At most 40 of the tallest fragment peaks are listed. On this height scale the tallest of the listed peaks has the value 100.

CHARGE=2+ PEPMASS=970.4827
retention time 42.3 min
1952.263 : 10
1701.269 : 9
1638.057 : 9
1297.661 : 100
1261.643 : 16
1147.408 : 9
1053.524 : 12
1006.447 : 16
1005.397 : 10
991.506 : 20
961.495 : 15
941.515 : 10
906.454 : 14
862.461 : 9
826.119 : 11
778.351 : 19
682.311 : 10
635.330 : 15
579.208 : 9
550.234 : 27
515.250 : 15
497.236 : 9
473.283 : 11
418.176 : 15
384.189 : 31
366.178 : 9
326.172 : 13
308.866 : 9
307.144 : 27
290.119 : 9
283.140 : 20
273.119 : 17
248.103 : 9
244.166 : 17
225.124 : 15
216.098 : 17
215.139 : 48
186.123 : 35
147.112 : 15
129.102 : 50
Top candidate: EITNGKPFFKDINEC(cam)K, 90%
Modified residues: carbamidomethylation on C15
Calculated mass: 1938.9509 Da
Precursor error: -0.1 ppm
From protein: Fibrillin-1 (FBN1, P35555)
Location: 1018-1033
Neutral mass: 1938.951 Da
Residues the ladder does not order: E1-G5, P7-F8, D11-I12, N13-E14
Annotation: 129.10 y1-18, 147.11 y1, 215.14 a2, 225.12 b2-18, 273.12 int. TNG, 290.12 y2-17, 307.14 y2, 326.17 b3-18, 418.18 y3-18, 497.24 b5-18, 515.25 b5, 550.23 y4, 778.35 y6, 906.45 y7, 961.50 parent-18^2, 1053.52 y8, 1297.66 y10

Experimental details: Sample organism: Homo sapiens. Sample details: clinical group: histologically normal; time: fetal; material: gut; extract: basic reversed-phase peptide fractionation; method: basic reversed-phase fractionation, LTQ Orbitrap Elite; fraction: 10. The proteins had been digested by trypsin. For these spectra the fragmentation method was HCD.